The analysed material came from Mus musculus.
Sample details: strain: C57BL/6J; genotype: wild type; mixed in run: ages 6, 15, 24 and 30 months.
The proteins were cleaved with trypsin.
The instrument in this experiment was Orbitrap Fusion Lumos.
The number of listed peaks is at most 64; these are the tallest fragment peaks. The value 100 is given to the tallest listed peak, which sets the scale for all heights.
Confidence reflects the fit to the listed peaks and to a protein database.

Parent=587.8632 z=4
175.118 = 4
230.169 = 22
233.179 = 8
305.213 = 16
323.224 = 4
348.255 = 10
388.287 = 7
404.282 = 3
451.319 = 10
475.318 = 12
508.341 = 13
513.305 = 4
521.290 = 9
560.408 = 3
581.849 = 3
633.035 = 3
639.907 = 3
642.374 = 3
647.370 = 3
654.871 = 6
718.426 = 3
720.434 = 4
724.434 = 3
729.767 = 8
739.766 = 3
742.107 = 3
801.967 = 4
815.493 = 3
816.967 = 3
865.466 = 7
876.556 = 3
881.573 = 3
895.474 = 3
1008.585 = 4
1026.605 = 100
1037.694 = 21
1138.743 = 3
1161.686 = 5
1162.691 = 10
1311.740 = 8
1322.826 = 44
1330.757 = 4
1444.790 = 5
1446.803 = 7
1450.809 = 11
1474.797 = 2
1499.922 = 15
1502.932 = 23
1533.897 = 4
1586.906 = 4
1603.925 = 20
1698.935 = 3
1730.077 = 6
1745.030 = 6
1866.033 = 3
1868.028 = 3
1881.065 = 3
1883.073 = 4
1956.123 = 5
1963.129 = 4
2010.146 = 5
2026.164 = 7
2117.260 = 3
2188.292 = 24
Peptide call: [+304.2071]-SK[+304.2071]SDPSTPK[+304.2071]GK[+304.2071]
Confidence in the match: very high
Mods: a TMTpro tag on the N-terminus, a TMTpro tag on K2, a TMTpro tag on K9 and a TMTpro tag on K11; Chemical formula: C79[13C]28H182N18[15N]8O30; Calculated monoisotopic mass: 2347.4217 Da; Precursor error: +0.8 ppm; Explained intensity: 40%; Backbone bonds with an ion: 5 of 10; From protein: Ribosomal L1 domain-containing protein 1 (Rsl1d1, Q8BVY0); Organism: Mus musculus
Annotation: 1026.605 is b4; 1322.826 is y7; 1037.694 is y4; 305.213 is intact tag; 508.341 is y2; 451.319 is y1; 1311.740 is b7; 1138.743 is y5; 647.370 is b7-H2O++; 815.493 is internal PSTPK[+304.2071]